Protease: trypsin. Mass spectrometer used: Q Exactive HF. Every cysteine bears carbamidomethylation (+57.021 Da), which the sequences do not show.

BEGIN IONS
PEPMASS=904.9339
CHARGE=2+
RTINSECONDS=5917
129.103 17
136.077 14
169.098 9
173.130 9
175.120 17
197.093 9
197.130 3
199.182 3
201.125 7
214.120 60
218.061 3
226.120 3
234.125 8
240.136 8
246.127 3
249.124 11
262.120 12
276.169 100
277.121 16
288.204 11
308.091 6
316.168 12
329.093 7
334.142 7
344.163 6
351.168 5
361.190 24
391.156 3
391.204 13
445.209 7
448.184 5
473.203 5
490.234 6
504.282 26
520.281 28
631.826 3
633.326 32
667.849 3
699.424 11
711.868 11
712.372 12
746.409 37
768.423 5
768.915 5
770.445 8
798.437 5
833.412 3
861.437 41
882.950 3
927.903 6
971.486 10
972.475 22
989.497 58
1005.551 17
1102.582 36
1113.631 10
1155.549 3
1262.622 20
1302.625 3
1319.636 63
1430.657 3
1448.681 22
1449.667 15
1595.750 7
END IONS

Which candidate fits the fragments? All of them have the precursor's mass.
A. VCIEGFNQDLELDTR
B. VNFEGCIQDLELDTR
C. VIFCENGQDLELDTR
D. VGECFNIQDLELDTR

The peptide is VNFEGCIQDLELDTR (B).

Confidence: 99%
Fragment ions:
- y2, 276.169
- y11, 1319.636
- b2, 214.120
- y8, 989.497
- y7, 861.437
- y6, 746.409
- y9, 1102.582
- y5, 633.326
- y4, 504.282
- b3, 361.190
- y12, 1448.681
- y8-NH3, 972.475
- y10, 1262.622
- y1, 175.120
- internal FE, 277.121
- internal NF, 262.120
- internal FE-CO, 249.124
- y8-H2O, 971.486
- b2-NH3, 197.093
- internal NF-CO, 234.125
- internal FEG, 334.142
- y13, 1595.750
- b3-NH3, 344.163
- b4, 490.234
- b4-NH3, 473.203
- internal NFEG, 448.184
- internal GC, 218.061
- y12-H2O, 1430.657